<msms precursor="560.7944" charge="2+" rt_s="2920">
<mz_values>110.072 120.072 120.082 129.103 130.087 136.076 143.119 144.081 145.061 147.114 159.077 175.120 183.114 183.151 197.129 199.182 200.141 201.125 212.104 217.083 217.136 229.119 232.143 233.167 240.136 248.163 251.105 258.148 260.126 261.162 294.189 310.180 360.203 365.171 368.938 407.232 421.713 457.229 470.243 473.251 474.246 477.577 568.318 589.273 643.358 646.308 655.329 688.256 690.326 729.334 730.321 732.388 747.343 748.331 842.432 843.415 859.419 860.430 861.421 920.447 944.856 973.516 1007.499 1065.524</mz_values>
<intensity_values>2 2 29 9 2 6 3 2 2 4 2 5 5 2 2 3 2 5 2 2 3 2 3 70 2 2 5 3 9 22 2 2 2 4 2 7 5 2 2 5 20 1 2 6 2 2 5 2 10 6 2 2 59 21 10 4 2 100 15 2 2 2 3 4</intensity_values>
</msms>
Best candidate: FILGTDNQGR [0.99]
PTMs: none
Elemental formula: C48H77N15O16
Monoisotopic mass: 1119.5673 Da
Precursor error: +6.2 ppm
Cleavages seen: 9 of 9
Precursor neutral mass: 1119.574 Da
Cleavage: one end was not made by the enzyme
Order not fixed by the main ion series: none
Peak labels: {"120.08": "imm(F)", "159.08": "int. GT", "175.12": "y1", "217.08": "int. TD", "232.14": "y2", "233.17": "a2", "261.16": "b2", "360.20": "y3", "365.17": "y7-H2O++", "421.71": "y8-H2O++", "474.25": "y4", "589.27": "y5", "690.33": "y6", "729.33": "y7-H2O", "730.32": "y7-NH3", "747.34": "y7", "860.43": "y8", "973.52": "y9"}

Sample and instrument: The peptides result from digestion with trypsin. Mass spectrometer Orbitrap Fusion Lumos, fragmentation HCD.